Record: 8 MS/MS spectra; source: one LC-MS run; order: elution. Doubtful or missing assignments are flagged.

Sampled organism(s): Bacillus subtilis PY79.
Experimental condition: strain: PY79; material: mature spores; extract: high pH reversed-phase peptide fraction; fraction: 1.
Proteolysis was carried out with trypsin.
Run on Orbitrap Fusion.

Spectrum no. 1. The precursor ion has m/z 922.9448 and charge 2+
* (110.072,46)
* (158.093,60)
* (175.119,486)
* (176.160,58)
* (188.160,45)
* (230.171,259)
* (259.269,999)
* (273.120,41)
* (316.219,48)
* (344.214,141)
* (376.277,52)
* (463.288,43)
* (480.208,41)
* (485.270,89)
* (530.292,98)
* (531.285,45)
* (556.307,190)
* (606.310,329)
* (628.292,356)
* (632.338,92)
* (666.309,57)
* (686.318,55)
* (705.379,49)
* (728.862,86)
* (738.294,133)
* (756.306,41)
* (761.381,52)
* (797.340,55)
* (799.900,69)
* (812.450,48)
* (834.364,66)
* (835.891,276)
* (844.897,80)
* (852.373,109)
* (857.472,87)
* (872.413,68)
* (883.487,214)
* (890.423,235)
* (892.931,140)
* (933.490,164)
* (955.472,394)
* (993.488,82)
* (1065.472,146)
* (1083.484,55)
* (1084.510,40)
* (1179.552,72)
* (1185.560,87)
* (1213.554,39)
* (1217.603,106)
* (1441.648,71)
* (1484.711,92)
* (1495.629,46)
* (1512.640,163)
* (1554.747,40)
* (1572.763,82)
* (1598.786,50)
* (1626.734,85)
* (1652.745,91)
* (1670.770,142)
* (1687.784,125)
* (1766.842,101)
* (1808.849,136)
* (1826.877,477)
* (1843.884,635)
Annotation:
* 175.119 = y1+ +R
* 531.285 = y5+
* 632.338 = y6+ +T
* 761.381 = y7+ +E
* 890.423 = y8+ +E
* 344.214 = b1+ +[TMT6plex]-N
* 606.310 = b3+ +FD
* 705.379 = b4+ +V
* 955.472 = b6+ +LD[Cation:Na]
* 1084.510 = b7+ +E
* 1213.554 = b8+ +E
* 1484.711 = b11+ +TGL
* 1670.770 = b13+ +AD
* 158.093 = y1-NH3+
* 273.120 = y2-NH3+
* 872.413 = y8-H2O+
* 316.219 = a1+
* 463.288 = a2+
* 1185.560 = a8+
* 230.171 = cleaved tag
Possible peptides: {"[TMT6plex]-NFDVLDEETGLADR with a sodium ion in place of a proton (+21.982 Da); the site is not settled": "90%"}
Observed mass: 1843.875 Da

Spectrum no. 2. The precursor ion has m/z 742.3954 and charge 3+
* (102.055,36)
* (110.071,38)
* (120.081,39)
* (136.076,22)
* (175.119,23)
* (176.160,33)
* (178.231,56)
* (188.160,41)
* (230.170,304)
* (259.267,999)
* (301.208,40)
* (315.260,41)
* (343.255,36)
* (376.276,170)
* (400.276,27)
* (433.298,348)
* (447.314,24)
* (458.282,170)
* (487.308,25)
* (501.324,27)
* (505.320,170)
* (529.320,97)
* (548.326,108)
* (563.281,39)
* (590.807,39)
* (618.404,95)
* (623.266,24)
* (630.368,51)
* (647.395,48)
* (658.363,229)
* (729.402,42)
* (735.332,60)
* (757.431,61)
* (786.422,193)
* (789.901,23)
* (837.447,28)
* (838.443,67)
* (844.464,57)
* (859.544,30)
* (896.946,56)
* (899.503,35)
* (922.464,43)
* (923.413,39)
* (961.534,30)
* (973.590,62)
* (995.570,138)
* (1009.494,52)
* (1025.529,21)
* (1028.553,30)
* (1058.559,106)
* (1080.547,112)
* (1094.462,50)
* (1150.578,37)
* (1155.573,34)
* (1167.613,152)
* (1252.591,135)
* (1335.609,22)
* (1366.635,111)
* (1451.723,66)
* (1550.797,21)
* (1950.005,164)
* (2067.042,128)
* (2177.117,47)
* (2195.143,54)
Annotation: no assignments
Possible peptides: unknown
Observed mass: 2224.164 Da

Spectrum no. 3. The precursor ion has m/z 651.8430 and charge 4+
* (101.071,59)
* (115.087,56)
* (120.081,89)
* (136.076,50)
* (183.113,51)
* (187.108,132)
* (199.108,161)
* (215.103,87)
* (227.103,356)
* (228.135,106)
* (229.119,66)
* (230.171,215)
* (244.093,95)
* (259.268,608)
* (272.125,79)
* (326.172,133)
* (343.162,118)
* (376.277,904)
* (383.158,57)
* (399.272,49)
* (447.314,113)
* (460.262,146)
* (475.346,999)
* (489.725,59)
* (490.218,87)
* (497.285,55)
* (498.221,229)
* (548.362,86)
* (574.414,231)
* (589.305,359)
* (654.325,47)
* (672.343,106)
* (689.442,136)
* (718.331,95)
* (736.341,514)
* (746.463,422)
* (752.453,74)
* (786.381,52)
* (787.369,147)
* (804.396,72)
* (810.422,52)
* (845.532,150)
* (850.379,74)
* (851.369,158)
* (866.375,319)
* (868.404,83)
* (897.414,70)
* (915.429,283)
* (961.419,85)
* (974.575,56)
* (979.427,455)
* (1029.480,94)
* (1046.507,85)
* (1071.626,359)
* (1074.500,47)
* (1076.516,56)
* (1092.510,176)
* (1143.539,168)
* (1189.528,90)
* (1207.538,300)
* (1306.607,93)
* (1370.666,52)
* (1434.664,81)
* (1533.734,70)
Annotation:
* 376.277 = y1+ +K[TMT6plex]
* 475.346 = y2+ +V
* 574.414 = y3+ +V
* 689.442 = y4+ +D
* 746.463 = y5+ +G
* 845.532 = y6+ +V
* 974.575 = y7+ +E
* 1071.626 = y8+ +P
* 460.262 = b2+ +[TMT6plex]-TE
* 589.305 = b3+ +E
* 736.341 = b4+ +M[Oxidation]
* 851.369 = b5+ +N[Deamidated]
* 979.427 = b6+ +Q
* 1092.510 = b7+ +I
* 1207.538 = b8+ +D
* 1306.607 = b9+ +V
* 1434.664 = b10+ +Q
* 1533.734 = b11+ +V
* 672.343 = b4-CH4SO+
* 718.331 = b4-H2O+
* 787.369 = b5-CH4SO+
* 915.429 = b6-CH4SO+
* 961.419 = b6-H2O+
* 1074.500 = b7-H2O+
* 1143.539 = b8-CH4SO+
* 1189.528 = b8-H2O+
* 1370.666 = b10-CH4SO+
* 187.108 = int(DV-CO)
* 199.108 = int(PE-CO)
* 215.103 = int(DV)
* 227.103 = int(PE)
* 228.135 = int(VQ)
* 229.119 = int(ID)
* 244.093 = int(N[Deamidated]Q)
* 272.125 = int(VGD)
* 326.172 = int(VPE)
* 343.162 = int(DVQ)
* 498.221 = int(PEVGD)
* 101.071 = Q immonium
* 230.171 = cleaved tag
Possible peptides: {"[TMT6plex]-TEEM[Oxidation]N[Deamidated]QIDVQVPEVGDVVK[TMT6plex]": "90%", "[TMT6plex]-TEEM[Oxidation]NQ[Deamidated]IDVQVPEVGDVVK[TMT6plex]": "5%"}
Observed mass: 2603.343 Da

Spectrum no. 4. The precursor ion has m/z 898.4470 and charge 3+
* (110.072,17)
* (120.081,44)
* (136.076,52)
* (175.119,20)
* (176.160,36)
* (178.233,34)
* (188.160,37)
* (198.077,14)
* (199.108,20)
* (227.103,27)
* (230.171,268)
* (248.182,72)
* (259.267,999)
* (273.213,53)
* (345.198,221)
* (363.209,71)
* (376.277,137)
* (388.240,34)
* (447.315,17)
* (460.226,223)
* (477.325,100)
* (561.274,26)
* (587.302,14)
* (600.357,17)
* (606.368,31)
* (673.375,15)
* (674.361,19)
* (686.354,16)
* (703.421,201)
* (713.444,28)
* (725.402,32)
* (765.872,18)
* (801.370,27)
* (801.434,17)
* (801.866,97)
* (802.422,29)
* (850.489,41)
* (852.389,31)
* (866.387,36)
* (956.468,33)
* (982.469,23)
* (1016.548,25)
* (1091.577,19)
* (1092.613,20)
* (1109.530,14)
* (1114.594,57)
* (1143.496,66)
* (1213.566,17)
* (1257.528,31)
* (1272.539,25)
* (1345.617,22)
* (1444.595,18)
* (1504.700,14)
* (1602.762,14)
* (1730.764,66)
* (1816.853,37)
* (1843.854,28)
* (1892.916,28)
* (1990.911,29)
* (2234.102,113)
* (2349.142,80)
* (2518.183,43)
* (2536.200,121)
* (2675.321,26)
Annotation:
* 376.277 = y1+ +K[TMT6plex]
* 477.325 = y2+ +T
* 606.368 = y3+ +E
* 703.421 = y4+ +P
* 850.489 = y5+ +F
* 1092.613 = y7+ +EL
* 686.354 = y10++ +AAD[Cation:Na]
* 1892.916 = y14+
* 2349.142 = y18+
* 345.198 = b1+ +[TMT6plex]-D
* 673.375 = b4+ +NTL
* 801.434 = b5+ +Q
* 1730.764 = b13+
* 1843.854 = b14+ +L
* 1990.911 = b15+ +F
* 120.081 = F immonium
* 136.076 = Y immonium
* 230.171 = cleaved tag
Possible peptides: {"[TMT6plex]-DNTLQYQTEAADELFPETK[TMT6plex], carrying a sodium ion in place of a proton (+21.982 Da) at an undetermined site": "90%"}
Observed mass: 2692.319 Da

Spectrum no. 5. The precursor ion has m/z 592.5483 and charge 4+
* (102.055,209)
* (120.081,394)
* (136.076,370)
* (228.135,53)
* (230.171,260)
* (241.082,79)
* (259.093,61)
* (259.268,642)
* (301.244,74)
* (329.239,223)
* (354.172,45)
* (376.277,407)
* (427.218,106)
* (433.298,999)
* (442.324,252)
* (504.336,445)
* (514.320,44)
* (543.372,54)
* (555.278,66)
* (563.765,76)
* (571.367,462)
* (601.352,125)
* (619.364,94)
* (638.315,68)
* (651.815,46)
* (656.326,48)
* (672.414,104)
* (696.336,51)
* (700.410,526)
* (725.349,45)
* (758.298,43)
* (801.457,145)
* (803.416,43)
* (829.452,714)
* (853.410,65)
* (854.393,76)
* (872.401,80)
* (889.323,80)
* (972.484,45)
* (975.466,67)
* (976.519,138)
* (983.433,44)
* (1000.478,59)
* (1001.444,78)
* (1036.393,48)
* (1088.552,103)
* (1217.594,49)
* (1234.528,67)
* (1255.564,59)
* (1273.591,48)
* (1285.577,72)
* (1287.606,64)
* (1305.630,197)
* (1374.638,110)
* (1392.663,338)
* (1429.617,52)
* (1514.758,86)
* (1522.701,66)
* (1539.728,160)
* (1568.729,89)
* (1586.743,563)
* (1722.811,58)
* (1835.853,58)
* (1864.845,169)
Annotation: no assignments
Possible peptides: unknown
Observed mass: 2366.164 Da

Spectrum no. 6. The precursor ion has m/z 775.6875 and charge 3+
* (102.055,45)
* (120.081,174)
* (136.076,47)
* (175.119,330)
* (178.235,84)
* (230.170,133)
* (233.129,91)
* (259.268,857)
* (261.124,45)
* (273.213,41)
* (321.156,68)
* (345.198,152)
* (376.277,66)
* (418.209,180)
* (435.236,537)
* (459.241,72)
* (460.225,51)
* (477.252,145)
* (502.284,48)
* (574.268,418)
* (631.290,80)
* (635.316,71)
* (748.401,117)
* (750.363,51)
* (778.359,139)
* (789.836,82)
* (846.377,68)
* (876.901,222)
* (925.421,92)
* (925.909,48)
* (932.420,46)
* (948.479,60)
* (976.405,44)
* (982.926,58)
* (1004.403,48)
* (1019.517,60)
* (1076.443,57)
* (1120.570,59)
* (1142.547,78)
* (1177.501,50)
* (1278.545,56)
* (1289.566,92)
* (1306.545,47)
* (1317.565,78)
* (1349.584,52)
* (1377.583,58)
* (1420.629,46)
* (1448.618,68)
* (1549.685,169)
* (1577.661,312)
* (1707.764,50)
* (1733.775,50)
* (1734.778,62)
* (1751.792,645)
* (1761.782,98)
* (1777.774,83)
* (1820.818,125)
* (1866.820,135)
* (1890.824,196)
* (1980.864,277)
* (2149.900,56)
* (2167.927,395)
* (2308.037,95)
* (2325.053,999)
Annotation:
* 175.119 = y1+ +R
* 435.236 = y3+ +PY
* 635.316 = y5+ +AE
* 748.401 = y6+ +I
* 948.479 = y8+ +AE
* 1019.517 = y9+ +A
* 1120.570 = y10+ +T
* 1751.792 = y15+
* 1866.820 = y16+ +D
* 1980.864 = y17+ +N
* 345.198 = b1+ +[TMT6plex]-D
* 459.241 = b2+ +N
* 574.268 = b3+ +D
* 631.290 = b4+ +G
* 778.359 = b5+ +F
* 925.421 = b6+ +F
* 1076.443 = b7+ +E[Cation:Na]
* 1306.545 = b9+ +ET
* 1377.583 = b10+ +A
* 1448.618 = b11+ +A
* 1577.661 = b12+ +E
* 1761.782 = b14+ +IA
* 1890.824 = b15+ +E
* 321.156 = y2-NH3+
* 418.209 = y3-NH3+
* 1733.775 = y15-H2O+
* 1734.778 = y15-NH3+
* 750.363 = a5+
* 1278.545 = a9+
* 1349.584 = a10+
* 1420.629 = a11+
* 2325.053 = prec+
* 233.129 = int(PY-CO)
* 261.124 = int(PY)
* 102.055 = E immonium
* 120.081 = F immonium
* 136.076 = Y immonium
* 230.170 = cleaved tag
Possible peptides: {"[TMT6plex]-DNDGFFEETAAEIAEPYR with a sodium ion in place of a proton (+21.982 Da); the site is not settled": "90%"}
Observed mass: 2324.041 Da

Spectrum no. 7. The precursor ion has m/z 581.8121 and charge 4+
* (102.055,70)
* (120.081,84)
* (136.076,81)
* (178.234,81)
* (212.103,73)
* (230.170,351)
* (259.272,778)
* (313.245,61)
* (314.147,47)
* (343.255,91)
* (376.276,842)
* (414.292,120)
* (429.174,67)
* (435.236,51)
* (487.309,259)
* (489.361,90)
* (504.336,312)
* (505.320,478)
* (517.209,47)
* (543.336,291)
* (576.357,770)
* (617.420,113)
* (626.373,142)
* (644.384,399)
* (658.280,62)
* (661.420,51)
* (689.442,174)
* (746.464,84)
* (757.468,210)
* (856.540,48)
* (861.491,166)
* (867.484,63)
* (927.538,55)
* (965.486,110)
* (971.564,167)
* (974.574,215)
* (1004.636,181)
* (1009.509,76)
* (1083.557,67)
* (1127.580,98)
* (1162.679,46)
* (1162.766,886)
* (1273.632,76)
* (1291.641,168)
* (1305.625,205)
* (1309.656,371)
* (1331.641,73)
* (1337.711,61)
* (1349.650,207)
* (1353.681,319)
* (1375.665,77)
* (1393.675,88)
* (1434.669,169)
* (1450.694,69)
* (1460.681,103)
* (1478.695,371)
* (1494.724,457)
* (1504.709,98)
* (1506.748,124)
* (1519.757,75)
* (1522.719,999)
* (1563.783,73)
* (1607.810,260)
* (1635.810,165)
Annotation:
* 376.276 = y1+ +K[TMT6plex]
* 505.320 = y2+ +E
* 576.357 = y3+ +A
* 689.442 = y4+ +L
* 1353.681 = y10+
* 343.255 = b1+ +[TMT6plex]-L
* 414.292 = b2+ +A
* 543.336 = b3+ +E
* 644.384 = b4+ +T
* 757.468 = b5+ +L
* 856.540 = b6+ +V
* 971.564 = b7+ +D
* 1393.675 = b11+
* 1522.719 = b12+ +E
* 1635.810 = b13+ +I
* 487.309 = y2-H2O+
* 1450.694 = y11-H2O+
* 626.373 = b4-H2O+
* 1375.665 = b11-H2O+
* 1504.709 = b12-H2O+
* 1494.724 = a12+
* 1607.810 = a13+
* 102.055 = E immonium
* 230.170 = cleaved tag
Possible peptides: {"[TMT6plex]-LAETLVDPETGEILAEK[TMT6plex] with a calcium ion in place of two protons (+37.947 Da); the site is not settled": "90%"}
Observed mass: 2323.219 Da

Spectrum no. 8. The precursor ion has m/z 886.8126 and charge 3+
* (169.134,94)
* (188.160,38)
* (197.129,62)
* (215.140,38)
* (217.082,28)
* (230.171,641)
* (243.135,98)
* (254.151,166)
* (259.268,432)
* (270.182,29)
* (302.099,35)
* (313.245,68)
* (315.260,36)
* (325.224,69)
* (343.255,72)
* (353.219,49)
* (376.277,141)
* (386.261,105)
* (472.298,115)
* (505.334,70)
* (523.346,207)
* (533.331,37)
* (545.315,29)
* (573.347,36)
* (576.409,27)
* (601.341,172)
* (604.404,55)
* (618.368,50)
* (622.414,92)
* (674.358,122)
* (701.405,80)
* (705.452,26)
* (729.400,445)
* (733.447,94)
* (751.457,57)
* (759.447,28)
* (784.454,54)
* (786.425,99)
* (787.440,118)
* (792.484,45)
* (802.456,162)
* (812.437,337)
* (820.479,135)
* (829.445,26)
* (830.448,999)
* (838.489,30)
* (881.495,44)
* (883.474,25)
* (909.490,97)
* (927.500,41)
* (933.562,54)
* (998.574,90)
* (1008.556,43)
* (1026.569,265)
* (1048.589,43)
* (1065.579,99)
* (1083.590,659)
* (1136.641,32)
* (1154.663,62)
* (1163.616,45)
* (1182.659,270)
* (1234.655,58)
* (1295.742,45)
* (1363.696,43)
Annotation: no assignments
Possible peptides: unknown
Observed mass: 2657.416 Da